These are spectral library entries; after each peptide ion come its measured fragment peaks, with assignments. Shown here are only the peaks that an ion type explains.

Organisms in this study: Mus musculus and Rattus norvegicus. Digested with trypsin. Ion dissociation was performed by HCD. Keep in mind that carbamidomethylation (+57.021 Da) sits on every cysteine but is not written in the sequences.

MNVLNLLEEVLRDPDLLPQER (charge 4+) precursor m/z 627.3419
102.055 <0.11> imm(E)
104.053 <0.11> imm(M)
175.119 <0.13> y1
213.088 <0.07> internal DP
246.089 <0.14> b2
259.090 <0.06> internal EE
265.140 <0.29> y4(2+)
345.157 <0.15> b3
529.272 <1.00> y4
572.281 <0.07> b5
642.352 <0.08> y5
676.371 <0.17> y11(2+)
685.360 <0.21> b6
725.902 <0.11> y12(2+)
790.418 <0.11> y13(2+)
790.911 <0.13> y13(2+) isotope
791.400 <0.07> y13(2+) 2nd isotope
854.944 <0.27> y14(2+)
855.447 <0.32> y14(2+) isotope
876.470 <0.07> b15(2+)
Reliability: very high, 99%

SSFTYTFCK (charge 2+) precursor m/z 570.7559
120.081 <1.00> imm(F)
129.102 <0.36> y1-18
130.086 <0.17> y1-17
133.043 <0.07> imm(C(cam))
136.075 <0.26> imm(Y)
147.076 <0.35> a2
147.112 <0.26> y1
175.071 <0.15> b2
304.129 <0.12> b3-18
307.143 <0.30> y2
454.209 <0.18> y3
555.258 <0.21> y4
718.322 <0.27> y5
819.366 <0.30> y6
966.440 <0.12> y7
Reliability: very high, 99%

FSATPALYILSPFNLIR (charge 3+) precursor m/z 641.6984
120.081 <0.53> imm(F)
136.075 <0.81> imm(Y)
169.097 <0.10> internal PA
173.128 <0.15> internal LS-28
175.119 <0.22> y1
199.181 <0.07> internal IL-28
201.124 <0.07> internal LS
207.112 <0.12> a2
217.098 <0.09> b2-18
227.174 <0.04> internal IL
235.108 <0.14> b2
249.160 <0.11> internal LY-28
277.154 <0.07> internal LY
282.180 <0.18> internal PAL
288.133 <0.07> b3-18
306.143 <0.05> b3
359.169 <0.06> internal PFN
380.229 <0.28> y6(2+)
423.745 <0.07> y7(2+)
445.243 <0.11> internal PALY
515.329 <0.13> y4
558.328 <0.07> internal PALYI
575.286 <0.08> b6
662.397 <0.14> y5
670.355 <0.13> b7-18
688.363 <0.21> b7
742.418 <0.06> y6-17
759.450 <0.90> y6
833.415 <0.16> b8-18
846.480 <1.00> y7
851.426 <0.23> b8
946.489 <0.05> b9-18
959.564 <0.63> y8
964.508 <0.09> b9
1072.648 <0.18> y9
1235.708 <0.10> y10
Reliability: very high, 99%

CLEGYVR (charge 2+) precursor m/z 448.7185
102.055 <0.15> imm(E)
133.043 <0.23> a1
136.075 <0.40> imm(Y)
158.093 <0.17> y1-17
175.119 <0.80> y1
246.126 <1.00> a2
274.123 <0.20> b2
439.712 <0.08> parent-18(2+)
494.271 <0.48> y4
605.305 <0.15> y5-18
623.313 <0.88> y5
Reliability: very high, 98%

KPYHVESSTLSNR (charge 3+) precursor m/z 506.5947
102.055 <0.22> imm(E)
110.071 <1.00> imm(H)
136.075 <0.35> imm(Y)
158.092 <0.16> y1-17
175.119 <0.88> y1
376.195 <0.64> y3
377.695 <0.33> b6(2+)
398.180 <0.18> internal PYH
489.278 <0.56> y4
497.251 <0.22> internal PYHV
509.249 <0.24> b4-17
526.276 <0.54> b4
565.281 <0.31> y10(2+)
590.328 <0.40> y5
625.347 <0.13> b5
626.293 <0.16> internal PYHVE
677.352 <0.51> y6
686.328 <0.15> y12-18(2+)
695.337 <0.21> y12(2+)
764.386 <0.81> y7
893.426 <0.61> y8
992.501 <0.23> y9
Reliability: very high, 99%

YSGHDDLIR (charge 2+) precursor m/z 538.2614
110.071 <0.42> imm(H)
112.087 <0.08> imm(R-17)
136.075 <1.00> imm(Y)
158.092 <0.20> y1-17
167.093 <0.09> internal GH-28
175.119 <0.88> y1
195.089 <0.12> internal GH
201.122 <0.07> internal DL-28
223.107 <0.26> a2
229.117 <0.06> internal DL
251.101 <0.07> b2
282.117 <0.06> internal SGH
288.201 <0.06> y2
384.702 <0.62> y6(2+)
401.286 <0.25> y3
413.213 <0.48> y7(2+)
447.723 <0.10> y8-18(2+)
456.729 <0.68> y8(2+)
516.314 <0.24> y4
631.339 <0.65> y5
768.402 <0.14> y6
825.419 <0.38> y7
912.448 <0.29> y8
Reliability: very high, 99%